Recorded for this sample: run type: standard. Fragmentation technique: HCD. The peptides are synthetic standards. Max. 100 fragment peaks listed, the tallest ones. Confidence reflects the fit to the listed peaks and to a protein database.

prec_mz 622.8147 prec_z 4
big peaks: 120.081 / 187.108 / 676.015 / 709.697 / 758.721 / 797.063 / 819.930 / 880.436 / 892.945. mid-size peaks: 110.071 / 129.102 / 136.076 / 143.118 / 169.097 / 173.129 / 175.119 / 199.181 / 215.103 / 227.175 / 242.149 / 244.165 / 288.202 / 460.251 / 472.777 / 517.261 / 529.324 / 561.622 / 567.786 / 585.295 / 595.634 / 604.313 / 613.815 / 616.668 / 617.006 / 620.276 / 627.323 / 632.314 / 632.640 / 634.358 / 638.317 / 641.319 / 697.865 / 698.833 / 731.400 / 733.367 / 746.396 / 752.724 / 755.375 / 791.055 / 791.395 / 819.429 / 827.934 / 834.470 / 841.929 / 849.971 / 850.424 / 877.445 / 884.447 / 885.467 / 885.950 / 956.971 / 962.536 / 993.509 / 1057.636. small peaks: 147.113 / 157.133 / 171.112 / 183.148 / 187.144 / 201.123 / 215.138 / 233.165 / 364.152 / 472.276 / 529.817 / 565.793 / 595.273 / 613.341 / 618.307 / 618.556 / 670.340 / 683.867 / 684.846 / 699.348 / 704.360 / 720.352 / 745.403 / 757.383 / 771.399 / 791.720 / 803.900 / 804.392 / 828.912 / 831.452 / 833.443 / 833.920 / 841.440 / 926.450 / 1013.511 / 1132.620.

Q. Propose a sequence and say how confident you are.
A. VDFTLQPERANSHIFLC(cam)GDLR [0.99]

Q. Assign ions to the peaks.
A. 110.071 imm(H), 120.081 imm(F), 175.119 y1, 187.108 a2, 187.144 internal TL-CO, 215.103 b2, 215.138 internal TL, 242.149 internal LQ, 288.202 y2, 364.152 internal DFT, 460.251 y4, 565.793 y9 2+, 595.634 y15 3+, 618.307 precursor-H2O 4+, 618.556 precursor-NH3 4+, 620.276 y5, 627.323 b11-H2O 2+, 638.317 y16 3+, 676.015 y17 3+, 704.360 b6, 709.697 y18 3+, 733.367 y6, 758.721 y19 3+, 797.063 y20 3+, 880.436 y7, 892.945 y15 2+, 956.971 y16 2+, 993.509 y8, 1013.511 y17 2+